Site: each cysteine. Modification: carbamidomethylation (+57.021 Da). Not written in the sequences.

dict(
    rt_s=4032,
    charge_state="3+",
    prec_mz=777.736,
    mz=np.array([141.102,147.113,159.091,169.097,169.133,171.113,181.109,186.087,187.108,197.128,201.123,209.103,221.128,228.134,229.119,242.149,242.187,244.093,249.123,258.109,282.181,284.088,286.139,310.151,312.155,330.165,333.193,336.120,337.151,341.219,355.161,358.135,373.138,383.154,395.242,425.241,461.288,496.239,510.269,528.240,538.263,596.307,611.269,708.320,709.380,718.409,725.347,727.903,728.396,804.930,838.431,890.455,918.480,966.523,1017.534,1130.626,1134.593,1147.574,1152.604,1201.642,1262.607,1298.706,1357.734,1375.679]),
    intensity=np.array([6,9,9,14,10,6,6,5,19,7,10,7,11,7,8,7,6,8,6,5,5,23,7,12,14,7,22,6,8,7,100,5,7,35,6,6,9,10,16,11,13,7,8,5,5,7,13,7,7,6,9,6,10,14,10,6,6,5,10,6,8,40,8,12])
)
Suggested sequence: [Gln->pyro-Glu]-QGDVLDLTAHPALANEELKWK [near certain]
Modified residues: cyclisation to pyroglutamate on the N-terminus | Calculated mass: 2330.1907 Da | Intensity explained: 52% | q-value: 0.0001 | Protein: UDP-glucose 4-epimerase (MMYC01_205873, A0A175W562) | Neutral mass: 2330.186 Da | Stretches of unproven order: Q1-D3, L7-H10, A14-L18
Fragment assignments: 355.161 = a4, 1298.706 = y11, 383.154 = b4, 284.088 = b3, 333.193 = y2, 312.155 = DLT-H2O internal, 966.523 = y17-NH3²⁺, 310.151 = TAH internal, 1017.534 = y8, 918.480 = y16²⁺, 496.239 = b5, 147.113 = y1, 159.091 = immonium W, 461.288 = y3, 611.269 = b6, 330.165 = DLT internal, 373.138 = NEE internal, 596.307 = PALANE internal, 1130.626 = y9, 1201.642 = y10, 282.181 = PAL internal, 709.380 = y12-H2O²⁺

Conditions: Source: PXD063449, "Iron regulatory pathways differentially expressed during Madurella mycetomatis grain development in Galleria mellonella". Material from Madurella mycetomatis was analysed. The sample: strain: MM55; material: mycelia; treatment: iron limitation; time: 7 days; medium: iron-deplete yeast nitrogen base with glucose and glutamine, pH 6.5; extract: SDS lysate, FASP tryptic digest. Protein digestion was performed with trypsin. The measurements used Q Exactive as the mass spectrometer and HCD for fragmentation.